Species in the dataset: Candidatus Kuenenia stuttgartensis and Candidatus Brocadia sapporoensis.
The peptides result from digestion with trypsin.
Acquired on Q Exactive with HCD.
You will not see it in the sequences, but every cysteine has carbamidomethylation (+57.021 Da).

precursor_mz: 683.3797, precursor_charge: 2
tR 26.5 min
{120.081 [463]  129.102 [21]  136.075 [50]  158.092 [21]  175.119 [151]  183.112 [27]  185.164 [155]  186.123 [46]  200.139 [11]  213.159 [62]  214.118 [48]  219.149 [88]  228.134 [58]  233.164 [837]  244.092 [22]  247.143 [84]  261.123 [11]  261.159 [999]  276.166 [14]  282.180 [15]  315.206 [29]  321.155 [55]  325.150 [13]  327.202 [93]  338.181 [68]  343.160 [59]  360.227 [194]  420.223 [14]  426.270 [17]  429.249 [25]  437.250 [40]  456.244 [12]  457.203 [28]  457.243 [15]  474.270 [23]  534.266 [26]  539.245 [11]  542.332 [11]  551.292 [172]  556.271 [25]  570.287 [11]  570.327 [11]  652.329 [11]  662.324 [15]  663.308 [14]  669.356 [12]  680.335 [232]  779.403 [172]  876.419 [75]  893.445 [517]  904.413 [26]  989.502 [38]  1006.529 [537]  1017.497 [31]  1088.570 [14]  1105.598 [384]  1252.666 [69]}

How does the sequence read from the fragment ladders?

For the precursor at m/z 683.3797 in charge state 2+, the neutral mass is 1364.745 Da.

y series, read from the C-terminus, starting from water plus a proton (19.018):
y1 175.119: +156.101 = R
y2 338.181: +163.062 = Y
y3 437.250: +99.069 = V
y4 551.292: +114.042 = N
y5 680.335: +129.043 = E
y6 779.403: +99.068 = V
y7 893.445: +114.042 = N
y8 1006.529: +113.084 = L/I
y9 1105.598: +99.069 = V
y10 1252.666: +147.068 = F
Subtract the last y ion from the whole peptide (MH+): 113.09 = L/I

b ions: N-terminus first, starting mass one proton (1.007):
b2 261.159: +260.152 = tentatively F + L/I, order unknown
b3 360.227: +99.068 = V

This spectrum was matched to IFVINVENVYR, which has a computed mass of 1364.745 Da. The mass differences alone cannot distinguish L from I.

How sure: 99%
Fragment annotation: 175.119 y1, 338.181 y2, 437.250 y3, 551.292 y4, 680.335 y5, 779.403 y6, 893.445 y7, 1006.529 y8, 1105.598 y9, 1252.666 y10, 261.159 b2, 360.227 b3, 158.092 y1-NH3, 321.155 y2-NH3, 420.223 y3-NH3, 534.266 y4-NH3, 662.324 y5-H2O, 663.308 y5-NH3, 876.419 y7-NH3, 989.502 y8-NH3, 1088.570 y9-NH3, 570.327 b5-NH3, 233.164 a2, 185.164 VI-CO internal, 186.123 NV-CO internal, 200.139 IN-CO internal, 213.159 VI internal, 214.118 NV internal, 219.149 FV-CO internal, 228.134 IN internal, 244.092 EN internal, 247.143 FV internal, 325.150 NVE-H2O internal, 327.202 VIN internal, 343.160 NVE internal, 426.270 VINV internal, 456.244 INVE internal, 457.203 NVEN internal, 474.270 FVIN internal, 120.081 F immonium, 136.075 Y immonium